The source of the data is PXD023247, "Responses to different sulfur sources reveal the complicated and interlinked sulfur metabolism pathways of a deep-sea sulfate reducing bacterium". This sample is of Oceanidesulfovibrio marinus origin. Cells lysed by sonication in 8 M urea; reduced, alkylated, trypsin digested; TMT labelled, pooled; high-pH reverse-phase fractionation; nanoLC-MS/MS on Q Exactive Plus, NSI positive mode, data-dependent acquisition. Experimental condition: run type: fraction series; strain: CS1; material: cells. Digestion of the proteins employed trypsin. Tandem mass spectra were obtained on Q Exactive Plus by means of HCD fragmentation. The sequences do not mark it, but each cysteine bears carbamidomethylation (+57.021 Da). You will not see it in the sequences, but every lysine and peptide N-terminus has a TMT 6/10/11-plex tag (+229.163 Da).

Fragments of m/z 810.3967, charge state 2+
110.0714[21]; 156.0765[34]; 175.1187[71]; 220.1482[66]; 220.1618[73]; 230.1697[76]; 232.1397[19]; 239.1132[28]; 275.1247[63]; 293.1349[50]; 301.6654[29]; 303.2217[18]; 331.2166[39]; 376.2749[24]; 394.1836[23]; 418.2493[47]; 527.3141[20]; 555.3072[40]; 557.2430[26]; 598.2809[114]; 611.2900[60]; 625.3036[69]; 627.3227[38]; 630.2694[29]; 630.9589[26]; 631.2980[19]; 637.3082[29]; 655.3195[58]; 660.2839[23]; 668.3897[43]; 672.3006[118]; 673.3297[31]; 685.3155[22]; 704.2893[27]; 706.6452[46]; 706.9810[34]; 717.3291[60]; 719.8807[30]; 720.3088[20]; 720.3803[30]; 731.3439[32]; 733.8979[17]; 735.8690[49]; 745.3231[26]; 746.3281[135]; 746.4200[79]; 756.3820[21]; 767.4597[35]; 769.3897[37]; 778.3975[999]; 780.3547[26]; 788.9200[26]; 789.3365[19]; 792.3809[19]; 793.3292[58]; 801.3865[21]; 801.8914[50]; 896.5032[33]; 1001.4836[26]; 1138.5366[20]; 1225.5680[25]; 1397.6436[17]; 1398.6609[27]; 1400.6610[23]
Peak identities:
778.3975	p-CH4SO++
230.1697	whole tag
175.1187	y1
418.2493	b2
668.3897	b4
555.3072	b3
331.2166	b1
767.4597	b5
896.5032	b6
1001.4836	y9-CH4SO
1225.5680	y11-CH4SO
660.2839	y6-CH4SO
110.0714	imm. H
801.3865	p-H2O++
1138.5366	y10-CH4SO
527.3141	a3
232.1397	y2
303.2217	a1
Ranked matches:
1. TSHLVEM(ox)CGQGR (90%)
Elemental formula: C62[13C]4H111N20[15N]O22S2
Matched intensity: 45%
Backbone bonds with an ion: 8 of 11
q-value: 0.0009
From protein: ABC transporter ATP-binding protein (DQK91_11760, A0A6P1ZJG6)
Organism: Oceanidesulfovibrio marinus
Observed mass: 1618.779 Da